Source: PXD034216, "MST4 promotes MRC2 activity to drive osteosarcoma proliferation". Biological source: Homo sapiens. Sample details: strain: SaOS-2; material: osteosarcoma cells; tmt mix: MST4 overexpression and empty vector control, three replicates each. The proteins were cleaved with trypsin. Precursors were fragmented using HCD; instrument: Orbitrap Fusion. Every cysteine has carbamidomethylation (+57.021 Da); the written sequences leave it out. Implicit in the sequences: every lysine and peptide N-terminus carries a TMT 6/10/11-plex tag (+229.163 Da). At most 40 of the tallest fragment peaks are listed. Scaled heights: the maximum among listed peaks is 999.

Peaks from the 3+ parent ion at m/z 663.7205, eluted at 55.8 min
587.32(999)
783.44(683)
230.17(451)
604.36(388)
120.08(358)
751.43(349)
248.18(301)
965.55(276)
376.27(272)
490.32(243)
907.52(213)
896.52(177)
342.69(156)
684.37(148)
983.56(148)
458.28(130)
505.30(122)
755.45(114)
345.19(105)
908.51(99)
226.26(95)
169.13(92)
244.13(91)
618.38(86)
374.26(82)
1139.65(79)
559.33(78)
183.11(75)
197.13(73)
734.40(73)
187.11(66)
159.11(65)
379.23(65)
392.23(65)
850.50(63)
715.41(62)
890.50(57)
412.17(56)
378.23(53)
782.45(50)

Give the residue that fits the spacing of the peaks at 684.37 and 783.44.
Gap 99.07: valine (V), residue mass 99.07.

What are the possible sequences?
DLEPVLSVGVFNNK (99%)

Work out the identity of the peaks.
120.08 imm. F
159.11 int(SV-CO)
169.13 int(PV-CO)
187.11 int(SV)
197.13 int(PV)
230.17 tag ion
244.13 int(SVG)
345.19 b1
376.27 y1
458.28 b2
490.32 y2
559.33 a3
587.32 b3
604.36 y3
684.37 b4
734.40 y4-NH3
751.43 y4
783.44 b5
850.50 y5
890.50 y6-NH3
896.52 b6
907.52 y6
965.55 b7-H2O
983.56 b7
1139.65 b9

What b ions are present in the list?
b1, b2, b3, b4, b5, b6, b7 and b9.

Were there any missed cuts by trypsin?
Missed sites: 0.

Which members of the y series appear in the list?
y1, y2, y3, y4, y5 and y6.